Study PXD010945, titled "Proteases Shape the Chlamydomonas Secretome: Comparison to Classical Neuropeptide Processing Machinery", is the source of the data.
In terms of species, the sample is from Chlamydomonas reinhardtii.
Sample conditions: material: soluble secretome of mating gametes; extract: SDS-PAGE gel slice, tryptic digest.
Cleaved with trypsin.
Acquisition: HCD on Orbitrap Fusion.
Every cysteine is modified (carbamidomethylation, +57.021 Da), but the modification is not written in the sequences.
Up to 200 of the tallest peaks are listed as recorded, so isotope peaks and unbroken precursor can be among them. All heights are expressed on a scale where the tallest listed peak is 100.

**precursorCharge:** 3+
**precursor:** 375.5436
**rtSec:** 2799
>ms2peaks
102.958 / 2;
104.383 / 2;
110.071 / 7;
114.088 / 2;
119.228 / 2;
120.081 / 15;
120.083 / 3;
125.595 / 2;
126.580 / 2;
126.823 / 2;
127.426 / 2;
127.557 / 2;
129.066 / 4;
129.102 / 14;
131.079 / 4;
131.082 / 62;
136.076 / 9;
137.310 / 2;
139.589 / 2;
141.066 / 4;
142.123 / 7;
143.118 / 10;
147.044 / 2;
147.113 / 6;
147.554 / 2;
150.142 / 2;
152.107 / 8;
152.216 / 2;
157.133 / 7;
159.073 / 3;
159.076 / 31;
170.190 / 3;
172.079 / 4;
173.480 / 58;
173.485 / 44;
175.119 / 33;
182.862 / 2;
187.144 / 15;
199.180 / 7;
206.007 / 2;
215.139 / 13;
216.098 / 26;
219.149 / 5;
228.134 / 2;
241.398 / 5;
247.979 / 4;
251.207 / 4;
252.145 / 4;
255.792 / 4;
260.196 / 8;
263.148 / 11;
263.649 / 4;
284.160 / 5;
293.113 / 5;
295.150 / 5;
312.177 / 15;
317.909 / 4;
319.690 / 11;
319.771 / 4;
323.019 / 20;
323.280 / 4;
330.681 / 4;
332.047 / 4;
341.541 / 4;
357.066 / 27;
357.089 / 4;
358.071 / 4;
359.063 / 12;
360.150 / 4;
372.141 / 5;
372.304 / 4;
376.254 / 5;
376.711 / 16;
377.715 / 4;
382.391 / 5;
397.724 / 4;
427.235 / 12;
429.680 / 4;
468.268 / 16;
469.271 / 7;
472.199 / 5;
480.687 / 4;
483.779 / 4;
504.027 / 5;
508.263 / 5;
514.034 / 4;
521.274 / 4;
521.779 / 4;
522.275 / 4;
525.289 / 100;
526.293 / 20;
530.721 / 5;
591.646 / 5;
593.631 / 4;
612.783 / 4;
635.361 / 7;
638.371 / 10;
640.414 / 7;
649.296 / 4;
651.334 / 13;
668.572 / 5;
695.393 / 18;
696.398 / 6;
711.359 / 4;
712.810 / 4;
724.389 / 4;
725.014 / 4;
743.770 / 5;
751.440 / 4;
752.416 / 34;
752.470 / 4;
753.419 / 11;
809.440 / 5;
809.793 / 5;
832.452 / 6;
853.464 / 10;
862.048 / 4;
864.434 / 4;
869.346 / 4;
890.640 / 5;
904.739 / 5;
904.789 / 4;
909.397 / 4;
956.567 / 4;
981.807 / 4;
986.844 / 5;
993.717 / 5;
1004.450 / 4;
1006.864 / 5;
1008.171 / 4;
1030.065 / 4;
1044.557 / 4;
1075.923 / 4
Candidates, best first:
#1 SALTGGLGGVHR: 99%
Mods: none | Matched intensity: 41% | Bond coverage: 9 of 11 | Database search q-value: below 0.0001 | Taxon: Chlamydomonas reinhardtii | Neutral mass: 1123.609 Da | Order not fixed by the main ion series: S1-A2, G9-V10
Identified fragments:
imm(H)	110.071
a_2	131.082
b_2-H2O	141.066
b_2	159.076
y_1	175.119
internal-TGG	216.098
internal-GGL	228.134
y_5²⁺	263.148
y_5²⁺ iso1	263.649
y_2-NH3	295.150
y_2	312.177
y_6²⁺	319.690
y_9²⁺	427.235
y_4	468.268
y_4 iso1	469.271
y_10²⁺	483.779
y_5-NH3	508.263
y_5	525.289
y_5 iso1	526.293
y_6	638.371
y_7	695.393
y_7 iso1	696.398
y_8	752.416
y_8 iso1	753.419
y_9	853.464